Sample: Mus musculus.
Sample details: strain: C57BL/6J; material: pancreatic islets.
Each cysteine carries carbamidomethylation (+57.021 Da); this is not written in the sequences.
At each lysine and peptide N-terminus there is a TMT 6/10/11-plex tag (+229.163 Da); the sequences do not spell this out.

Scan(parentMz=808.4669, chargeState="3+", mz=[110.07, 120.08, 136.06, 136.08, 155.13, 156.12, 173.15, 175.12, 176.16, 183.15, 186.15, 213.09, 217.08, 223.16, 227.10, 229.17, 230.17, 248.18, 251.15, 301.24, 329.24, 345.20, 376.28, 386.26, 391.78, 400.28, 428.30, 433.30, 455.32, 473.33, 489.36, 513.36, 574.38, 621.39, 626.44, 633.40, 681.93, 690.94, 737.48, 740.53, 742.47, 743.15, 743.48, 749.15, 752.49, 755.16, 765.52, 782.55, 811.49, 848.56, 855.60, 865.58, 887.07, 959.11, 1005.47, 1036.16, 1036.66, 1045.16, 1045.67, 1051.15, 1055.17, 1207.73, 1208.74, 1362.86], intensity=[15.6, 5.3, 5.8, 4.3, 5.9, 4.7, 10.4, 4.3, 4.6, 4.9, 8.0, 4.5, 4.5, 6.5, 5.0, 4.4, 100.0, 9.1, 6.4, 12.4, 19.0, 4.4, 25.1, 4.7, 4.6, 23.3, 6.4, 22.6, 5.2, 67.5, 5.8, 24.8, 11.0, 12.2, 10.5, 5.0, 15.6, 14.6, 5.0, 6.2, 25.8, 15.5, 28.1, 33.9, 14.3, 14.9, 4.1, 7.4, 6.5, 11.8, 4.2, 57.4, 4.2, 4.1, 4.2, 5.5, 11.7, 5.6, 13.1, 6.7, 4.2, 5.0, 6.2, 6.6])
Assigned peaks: 230.17 = tag ion; 473.33 = y2; 865.58 = b6-H3PO4; 742.47 = y5; 376.28 = y1; 513.36 = b3; 400.28 = b2; 433.30 = b6-H3PO4++; 329.24 = b1; 681.93 = y9-H3PO4++; 301.24 = a1; 574.38 = y3; 626.44 = b4; 782.55 = b5; 1362.86 = y9-H3PO4; 811.49 = y6-H3PO4; 455.32 = y2-H2O; 633.40 = y8-H3PO4++; 391.78 = b5++; 765.52 = b5-NH3
Candidate: VAIIRT(+79.97)PPKS(+79.97)PATPK
Certainty: 0.98
Modified residues: phosphorylation on T6 and phosphorylation on S10; Chemical formula: C96[13C]12H188N23[15N]3O31P2; Error: +2.7 ppm; Share of listed intensity explained: 55%; Order not fixed by the main ion series: T6-S10, P11-A12